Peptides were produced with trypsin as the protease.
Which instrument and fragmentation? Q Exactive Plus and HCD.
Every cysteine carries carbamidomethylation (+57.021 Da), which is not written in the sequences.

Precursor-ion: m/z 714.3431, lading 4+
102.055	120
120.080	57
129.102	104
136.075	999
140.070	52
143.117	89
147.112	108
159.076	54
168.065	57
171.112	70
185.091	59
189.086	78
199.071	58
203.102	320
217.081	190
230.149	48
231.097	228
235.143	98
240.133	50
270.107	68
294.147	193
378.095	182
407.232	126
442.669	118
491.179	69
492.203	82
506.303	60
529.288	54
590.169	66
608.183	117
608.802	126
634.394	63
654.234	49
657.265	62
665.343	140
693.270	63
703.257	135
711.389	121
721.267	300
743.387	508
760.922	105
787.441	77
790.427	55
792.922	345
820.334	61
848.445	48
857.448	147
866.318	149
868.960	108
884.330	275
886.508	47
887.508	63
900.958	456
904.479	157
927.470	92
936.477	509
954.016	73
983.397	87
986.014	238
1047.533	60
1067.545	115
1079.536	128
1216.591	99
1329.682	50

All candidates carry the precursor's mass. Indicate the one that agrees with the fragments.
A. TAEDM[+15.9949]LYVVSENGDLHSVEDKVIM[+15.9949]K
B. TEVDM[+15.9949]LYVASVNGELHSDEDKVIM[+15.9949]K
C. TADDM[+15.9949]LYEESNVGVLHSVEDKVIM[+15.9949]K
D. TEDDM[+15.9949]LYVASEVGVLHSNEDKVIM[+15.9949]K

(D)

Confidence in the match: 0.99
What each peak is: y1 at 147.112 | y2 at 294.147 | y3 at 407.232 | y4 at 506.303 | y5 at 634.394 | y9 at 1079.536 | y10 at 1216.591 | y10^2 at 608.802 | y11 at 1329.682 | y11^2 at 665.343 | y13^2 at 743.387 | y14^2 at 792.922 | y15^2 at 857.448 | y16^2 at 900.958 | y17^2 at 936.477 | y18^2 at 986.014 | y19^2 at 1067.545 | b2 at 231.097 | b5 at 608.183 | b6 at 721.267 | b7 at 884.330 | b8 at 983.397 | y1-H2O at 129.102 | y2-CH4SO at 230.149 | y13-CH4SO^2 at 711.389 | y14-CH4SO^2 at 760.922 | y15-H2O^2 at 848.445 | y16-CH4SO^2 at 868.960 | y17-CH4SO^2 at 904.479 | y17-H2O^2 at 927.470 | y18-CH4SO^2 at 954.016 | b5-H2O at 590.169 | b6-H2O at 703.257 | b7-CH4SO at 820.334 | b7-H2O at 866.318 | a2 at 203.102 | a6 at 693.270 | internal VA-CO at 143.117 | internal AS at 159.076 | internal VA at 171.112 | internal SE-CO at 189.086 | internal SE-H2O at 199.071 | internal SE at 217.081 | internal DDM[+15.9949] at 378.095 | internal DDM[+15.9949]L at 491.179 | imm. E at 102.055 | imm. Y at 136.075